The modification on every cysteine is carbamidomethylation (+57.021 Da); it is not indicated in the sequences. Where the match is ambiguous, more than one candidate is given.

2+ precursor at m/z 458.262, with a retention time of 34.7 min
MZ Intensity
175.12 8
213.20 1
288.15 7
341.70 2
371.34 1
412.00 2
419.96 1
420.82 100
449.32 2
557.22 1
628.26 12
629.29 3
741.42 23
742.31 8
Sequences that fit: {"QSDILAIVG": "90%"}
PTMs: none
Elemental formula: C40H70N10O14
Cleavages seen: 3 of 8
Protein match: Co-chaperonin GroES (groES, A0AAC9W3J5)
Protein's organism: Eubacterium limosum
Measured neutral mass: 914.509 Da
Peak identities: 175.12 y2 | 288.15 y3 | 449.32 precursor-H2O^2+ | 557.22 b5 | 628.26 b6 | 629.29 b6 iso1 | 741.42 b7 | 742.31 b7 iso1

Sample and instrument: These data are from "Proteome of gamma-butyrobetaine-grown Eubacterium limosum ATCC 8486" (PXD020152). This one is from Eubacterium limosum. Cleaved with trypsin. These spectra were measured on Orbitrap Fusion. The fragment scans are low resolution (about ±0.5 m/z).